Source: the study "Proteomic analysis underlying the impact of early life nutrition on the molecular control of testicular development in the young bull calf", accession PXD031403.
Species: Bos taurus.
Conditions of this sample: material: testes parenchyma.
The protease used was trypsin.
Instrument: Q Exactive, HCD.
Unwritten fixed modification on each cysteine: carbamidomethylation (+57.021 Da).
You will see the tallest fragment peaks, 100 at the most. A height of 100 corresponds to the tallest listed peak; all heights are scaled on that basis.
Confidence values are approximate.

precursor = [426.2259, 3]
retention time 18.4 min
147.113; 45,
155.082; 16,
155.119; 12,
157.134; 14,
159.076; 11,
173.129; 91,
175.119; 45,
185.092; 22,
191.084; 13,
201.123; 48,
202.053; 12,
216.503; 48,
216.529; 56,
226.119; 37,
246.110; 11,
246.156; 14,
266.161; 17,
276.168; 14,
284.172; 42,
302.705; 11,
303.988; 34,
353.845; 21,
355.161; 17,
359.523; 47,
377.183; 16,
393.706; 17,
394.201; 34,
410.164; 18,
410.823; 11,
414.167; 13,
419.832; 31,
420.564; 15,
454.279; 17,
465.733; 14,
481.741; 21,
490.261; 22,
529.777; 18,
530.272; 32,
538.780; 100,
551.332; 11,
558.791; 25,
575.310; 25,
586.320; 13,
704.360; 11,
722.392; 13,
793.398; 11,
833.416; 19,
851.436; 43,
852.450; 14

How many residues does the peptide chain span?
12 residues.

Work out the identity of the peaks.
y10++ at 538.78, a2 at 173.13, b2 at 201.12, y10+++ at 359.52, y1 at 147.11, y8 at 851.44, y2 at 284.17, PQ internal at 226.12, y10-NH3++ at 530.27, y9++ at 490.26, y9-NH3++ at 481.74, y8-H2O at 833.42, y10-H2O++ at 529.78, y4 at 454.28, PQE internal at 355.16, y2-H2O at 266.16, GP internal at 155.08, y5++ at 276.17, y7 at 722.39, y5 at 551.33

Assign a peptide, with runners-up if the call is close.
VTPQENGPAVHK [very high, 99%]